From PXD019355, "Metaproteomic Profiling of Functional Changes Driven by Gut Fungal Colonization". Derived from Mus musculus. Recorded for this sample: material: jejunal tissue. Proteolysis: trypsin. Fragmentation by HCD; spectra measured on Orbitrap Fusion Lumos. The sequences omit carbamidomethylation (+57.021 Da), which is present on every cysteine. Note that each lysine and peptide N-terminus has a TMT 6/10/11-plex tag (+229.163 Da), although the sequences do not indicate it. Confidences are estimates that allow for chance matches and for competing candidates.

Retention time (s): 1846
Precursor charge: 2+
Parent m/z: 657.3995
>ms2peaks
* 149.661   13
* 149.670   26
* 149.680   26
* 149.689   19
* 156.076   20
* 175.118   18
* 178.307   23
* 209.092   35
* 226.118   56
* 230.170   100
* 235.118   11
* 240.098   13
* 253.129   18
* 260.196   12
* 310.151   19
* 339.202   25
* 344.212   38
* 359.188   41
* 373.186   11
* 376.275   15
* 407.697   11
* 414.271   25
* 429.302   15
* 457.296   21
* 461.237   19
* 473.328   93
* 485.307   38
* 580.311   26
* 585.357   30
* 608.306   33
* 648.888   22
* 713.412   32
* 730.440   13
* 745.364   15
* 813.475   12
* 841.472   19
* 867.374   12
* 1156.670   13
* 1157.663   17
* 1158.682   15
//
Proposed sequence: NLQQQPK - 99%
Modifications: only the fixed ones | Elemental formula: C52[13C]8H102N14[15N]2O16 | Precursor error: -1.9 ppm | Cleavages seen: 6 of 6 | Observed mass: 1312.784 Da | Cleavage: one end was not made by the enzyme | Residues whose order the peaks leave open: none
Annotation: y1 (376.275); y2 (473.328); b1 (344.212); b2 (457.296); b3 (585.357); b4 (713.412); b5 (841.472); a2 (429.302); a5 (813.475); precursor-NH3++ (648.888); whole tag (230.170)